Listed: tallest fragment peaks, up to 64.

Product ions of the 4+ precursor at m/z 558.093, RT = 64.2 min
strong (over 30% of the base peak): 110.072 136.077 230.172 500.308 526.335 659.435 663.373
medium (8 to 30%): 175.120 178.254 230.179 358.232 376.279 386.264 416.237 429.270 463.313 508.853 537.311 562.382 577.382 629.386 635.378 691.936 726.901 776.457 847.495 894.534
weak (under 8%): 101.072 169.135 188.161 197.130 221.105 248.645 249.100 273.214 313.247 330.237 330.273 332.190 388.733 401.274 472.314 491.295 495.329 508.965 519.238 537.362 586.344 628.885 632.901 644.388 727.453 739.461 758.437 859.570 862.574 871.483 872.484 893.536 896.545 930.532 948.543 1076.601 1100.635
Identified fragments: 376.28 [y1 +K(+229.16)], 463.31 [y2 +S], 562.38 [y3 +V], 659.44 [y4 +P], 508.85 [y5 2+ +K(+229.16)], 577.38 [y6 2+ +H], 691.94 [y8 2+ +TQ], 727.45 [y9 2+ +A], 358.23 [b1 +(+229.16)-Q], 429.27 [b2 +A], 500.31 [b3 +A], 663.37 [b4 +Y], 776.46 [b5 +L], 847.50 [b6 +A], 948.54 [b7 +T], 1076.60 [b8 +Q], 632.90 [y7-NH3 2+], 930.53 [b7-H2O], 330.24 [a1], 401.27 [a2], 472.31 [a3], 635.38 [a4], 169.14 [PV-CO internal], 197.13 [PV internal], 495.33 [HK(+229.16) internal], 101.07 [imm(Q)], 110.07 [imm(H)], 136.08 [imm(Y)], 230.17 [cleaved tag]
Proposed sequence: (+229.16)-QAAYLATQHK(+229.16)PVSK(+229.16)
Conf.: near certain, 99%
Other contenders: none
Modified residues: a TMT 6/10/11-plex tag on the N-terminus, a TMT 6/10/11-plex tag on K10 and a TMT 6/10/11-plex tag on K14
Intensity explained: 67%
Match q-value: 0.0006
Protein: Acyl-CoA dehydrogenase domain protein (Dhaf_2863, B8FXG7)
Position in protein: 301-314
Precursor neutral mass: 2228.343 Da
Termini: one end was not made by the enzyme

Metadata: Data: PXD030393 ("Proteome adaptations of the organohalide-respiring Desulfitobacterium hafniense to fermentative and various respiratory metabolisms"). organism=Desulfitobacterium hafniense DCB-2. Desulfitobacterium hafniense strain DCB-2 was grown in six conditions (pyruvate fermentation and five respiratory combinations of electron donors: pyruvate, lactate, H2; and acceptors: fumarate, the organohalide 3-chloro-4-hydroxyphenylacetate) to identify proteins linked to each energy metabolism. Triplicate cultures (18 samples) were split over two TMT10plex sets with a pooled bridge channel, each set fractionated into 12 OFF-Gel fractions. Experimental condition: strain: DCB-2; material: cells; extract: OFF-Gel peptide fraction; fraction: 12. Proteolytic enzyme: trypsin. The instrument was Orbitrap Fusion Lumos, and the fragmentation method was HCD.